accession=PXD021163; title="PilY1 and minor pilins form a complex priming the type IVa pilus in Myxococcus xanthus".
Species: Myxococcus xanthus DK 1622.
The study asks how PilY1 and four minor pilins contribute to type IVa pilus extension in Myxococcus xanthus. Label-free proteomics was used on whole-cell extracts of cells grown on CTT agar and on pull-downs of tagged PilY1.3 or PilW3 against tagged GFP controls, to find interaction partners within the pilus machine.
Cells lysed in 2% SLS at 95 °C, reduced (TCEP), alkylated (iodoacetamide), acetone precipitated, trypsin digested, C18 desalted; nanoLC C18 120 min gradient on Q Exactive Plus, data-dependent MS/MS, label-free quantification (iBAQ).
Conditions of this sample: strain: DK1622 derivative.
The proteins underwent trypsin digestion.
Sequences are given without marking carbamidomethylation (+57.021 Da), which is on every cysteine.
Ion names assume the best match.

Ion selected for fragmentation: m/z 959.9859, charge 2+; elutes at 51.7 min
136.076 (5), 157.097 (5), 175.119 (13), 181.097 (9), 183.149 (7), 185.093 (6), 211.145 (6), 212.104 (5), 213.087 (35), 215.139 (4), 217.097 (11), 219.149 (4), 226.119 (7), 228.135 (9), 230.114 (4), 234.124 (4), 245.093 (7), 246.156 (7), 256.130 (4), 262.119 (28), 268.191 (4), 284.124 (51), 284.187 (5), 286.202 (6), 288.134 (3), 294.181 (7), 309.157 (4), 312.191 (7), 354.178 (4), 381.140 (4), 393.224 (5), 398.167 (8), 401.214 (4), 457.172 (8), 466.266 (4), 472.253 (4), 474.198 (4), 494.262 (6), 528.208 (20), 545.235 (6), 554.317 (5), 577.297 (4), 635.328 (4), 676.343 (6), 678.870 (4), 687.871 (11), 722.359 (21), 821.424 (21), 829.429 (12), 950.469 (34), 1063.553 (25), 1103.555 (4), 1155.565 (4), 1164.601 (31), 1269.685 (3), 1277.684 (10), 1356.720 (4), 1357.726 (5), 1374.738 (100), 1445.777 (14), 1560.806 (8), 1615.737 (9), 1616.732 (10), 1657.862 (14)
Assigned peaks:
m/z 175.119: y1
m/z 183.149: PL-CO internal
m/z 185.093: PD-CO internal
m/z 211.145: PL internal
m/z 212.104: NP internal
m/z 213.087: PD internal
m/z 215.139: LT internal
m/z 234.124: a2
m/z 245.093: b2-NH3
m/z 246.156: y2
m/z 262.119: b2
m/z 284.124: PDA internal
m/z 294.181: PLT-H2O internal
m/z 312.191: PLT internal
m/z 393.224: y3
m/z 398.167: NPDA internal
m/z 457.172: b4-NH3
m/z 474.198: b4
m/z 494.262: PDAPL internal
m/z 528.208: b5-NH3
m/z 545.235: b5
m/z 554.317: PLTLE internal
m/z 635.328: y5
m/z 678.870: y12-H2O^2+
m/z 687.871: y12^2+
m/z 722.359: y6
m/z 821.424: y7
m/z 829.429: y15^2+
m/z 950.469: y8
m/z 1063.553: y9
m/z 1164.601: y10
m/z 1277.684: y11
m/z 1356.720: y12-H2O
m/z 1357.726: y12-H2O iso1
m/z 1374.738: y12
m/z 1445.777: y13
m/z 1560.806: y14
m/z 1657.862: y15
Top candidate: FNPDAPLTLEVSNQFAR, 0.99
PTMs: none | Error: -0.6 ppm | Cleavages seen: 14 of 16 | Organism: Myxococcus xanthus | Residues whose order the peaks leave open: F1-N2, N13-Q14